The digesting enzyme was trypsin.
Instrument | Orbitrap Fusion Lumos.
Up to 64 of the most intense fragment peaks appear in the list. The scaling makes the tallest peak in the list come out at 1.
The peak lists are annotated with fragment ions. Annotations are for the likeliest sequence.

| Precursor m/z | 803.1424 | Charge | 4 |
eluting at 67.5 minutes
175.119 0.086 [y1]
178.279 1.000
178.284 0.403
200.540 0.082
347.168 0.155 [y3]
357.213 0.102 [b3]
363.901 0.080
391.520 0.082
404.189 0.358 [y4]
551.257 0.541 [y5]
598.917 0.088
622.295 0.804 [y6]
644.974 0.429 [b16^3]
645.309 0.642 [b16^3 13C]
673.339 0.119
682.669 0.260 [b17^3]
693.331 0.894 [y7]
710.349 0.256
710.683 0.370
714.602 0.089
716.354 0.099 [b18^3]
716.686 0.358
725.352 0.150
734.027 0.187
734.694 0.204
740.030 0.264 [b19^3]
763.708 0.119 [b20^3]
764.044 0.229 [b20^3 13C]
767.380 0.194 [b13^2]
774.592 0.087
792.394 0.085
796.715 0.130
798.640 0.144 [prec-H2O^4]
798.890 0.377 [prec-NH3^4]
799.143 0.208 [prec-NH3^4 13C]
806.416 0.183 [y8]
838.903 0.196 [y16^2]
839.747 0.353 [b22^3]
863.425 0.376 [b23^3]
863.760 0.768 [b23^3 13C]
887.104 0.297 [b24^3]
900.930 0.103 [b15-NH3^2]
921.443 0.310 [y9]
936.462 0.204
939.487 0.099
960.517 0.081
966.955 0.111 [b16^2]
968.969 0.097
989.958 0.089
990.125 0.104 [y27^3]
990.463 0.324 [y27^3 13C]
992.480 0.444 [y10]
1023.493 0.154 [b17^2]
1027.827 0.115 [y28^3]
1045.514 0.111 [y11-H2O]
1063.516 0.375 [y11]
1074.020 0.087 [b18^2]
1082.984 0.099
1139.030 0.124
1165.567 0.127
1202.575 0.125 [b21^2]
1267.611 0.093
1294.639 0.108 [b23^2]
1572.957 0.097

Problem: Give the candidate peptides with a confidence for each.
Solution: {"KLDAELTSFREQDFHDLTAADLAAFGGDR": 0.99}